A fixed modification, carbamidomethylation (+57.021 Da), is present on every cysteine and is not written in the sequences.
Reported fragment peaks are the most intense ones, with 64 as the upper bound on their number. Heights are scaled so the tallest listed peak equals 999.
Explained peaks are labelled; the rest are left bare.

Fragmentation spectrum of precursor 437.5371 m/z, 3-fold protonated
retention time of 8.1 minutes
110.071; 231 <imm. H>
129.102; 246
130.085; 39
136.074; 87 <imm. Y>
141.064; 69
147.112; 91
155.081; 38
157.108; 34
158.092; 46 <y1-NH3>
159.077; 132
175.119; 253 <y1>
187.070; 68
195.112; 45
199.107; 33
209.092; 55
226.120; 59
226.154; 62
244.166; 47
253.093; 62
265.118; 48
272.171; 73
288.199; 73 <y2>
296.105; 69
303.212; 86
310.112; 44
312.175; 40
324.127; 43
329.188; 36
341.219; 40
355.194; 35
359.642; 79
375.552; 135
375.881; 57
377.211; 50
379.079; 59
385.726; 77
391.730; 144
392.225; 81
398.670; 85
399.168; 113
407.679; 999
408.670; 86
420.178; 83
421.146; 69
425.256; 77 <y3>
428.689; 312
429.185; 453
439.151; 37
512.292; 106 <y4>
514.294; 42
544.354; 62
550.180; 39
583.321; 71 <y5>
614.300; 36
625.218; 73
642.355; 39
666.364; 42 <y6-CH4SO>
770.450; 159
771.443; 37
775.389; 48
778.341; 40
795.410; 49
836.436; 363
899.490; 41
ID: KCYEM(+15.99)ASHLR [good]
Theoretical neutral mass: 1309.5907 Da
Error: -1.0 ppm
Intensity explained: 15%
Bonds covered: 5 of 9
Protein's organism: Bos taurus
Order not shown by the fragments: K1-M5

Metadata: The material is from Bos taurus. Recorded for this sample: strain: Holstein; material: rumen epithelium. Cleavage enzyme: trypsin. Instrument used: Q Exactive HF. Fragmentation used: HCD.